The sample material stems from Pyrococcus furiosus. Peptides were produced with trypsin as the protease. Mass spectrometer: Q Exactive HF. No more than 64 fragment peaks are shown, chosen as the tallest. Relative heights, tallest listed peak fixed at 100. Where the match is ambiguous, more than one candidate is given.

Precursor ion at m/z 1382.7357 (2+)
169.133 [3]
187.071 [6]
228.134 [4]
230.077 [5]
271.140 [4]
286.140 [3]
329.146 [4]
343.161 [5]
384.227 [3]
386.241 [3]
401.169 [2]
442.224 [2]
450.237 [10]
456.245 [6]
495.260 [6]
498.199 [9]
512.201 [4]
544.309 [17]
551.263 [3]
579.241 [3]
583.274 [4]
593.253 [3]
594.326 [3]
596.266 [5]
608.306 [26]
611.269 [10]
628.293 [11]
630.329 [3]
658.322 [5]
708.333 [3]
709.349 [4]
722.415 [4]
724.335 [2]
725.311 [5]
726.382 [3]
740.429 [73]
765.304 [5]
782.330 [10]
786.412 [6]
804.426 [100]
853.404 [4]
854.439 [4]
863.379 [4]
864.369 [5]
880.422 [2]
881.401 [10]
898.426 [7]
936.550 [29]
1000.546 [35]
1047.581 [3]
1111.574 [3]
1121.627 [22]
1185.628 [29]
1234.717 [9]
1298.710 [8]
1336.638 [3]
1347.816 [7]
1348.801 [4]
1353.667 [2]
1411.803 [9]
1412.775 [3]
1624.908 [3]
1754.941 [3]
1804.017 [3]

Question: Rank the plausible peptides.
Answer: GEVDNLNGVIENVLIGQPVPVGTGM(+15.99)VK - confident

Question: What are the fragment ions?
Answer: 450.237 [y4] | 608.306 [y6] | 804.426 [y8] | 1000.546 [y10] | 1185.628 [y12] | 1298.710 [y13] | 1411.803 [y14] | 1624.908 [y16] | 187.071 [b2] | 286.140 [b3] | 401.169 [b4] | 628.293 [b6] | 898.426 [b9] | 1353.667 [b13] | 386.241 [y4-64] | 544.309 [y6-64] | 740.429 [y8-64] | 786.412 [y8-18] | 936.550 [y10-64] | 1111.574 [y11-17] | 1121.627 [y12-64] | 1234.717 [y13-64] | 611.269 [b6-17] | 725.311 [b7-17] | 782.330 [b8-17] | 880.422 [b9-18] | 881.401 [b9-17] | 1336.638 [b13-17] | 228.134 [int. NL] | 230.077 [int. DN] | 271.140 [int. NGV] | 329.146 [int. VDN] | 343.161 [int. DNL] | 384.227 [int. LNGV] | 456.245 [int. VIEN]

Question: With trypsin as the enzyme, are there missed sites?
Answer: None.

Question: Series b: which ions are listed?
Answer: b2, b3, b4, b6, b9 and b13.

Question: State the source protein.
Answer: DNA-directed RNA polymerase subunit Rpo1C (rpo1C, Q8U0M5), residues 355 to 381.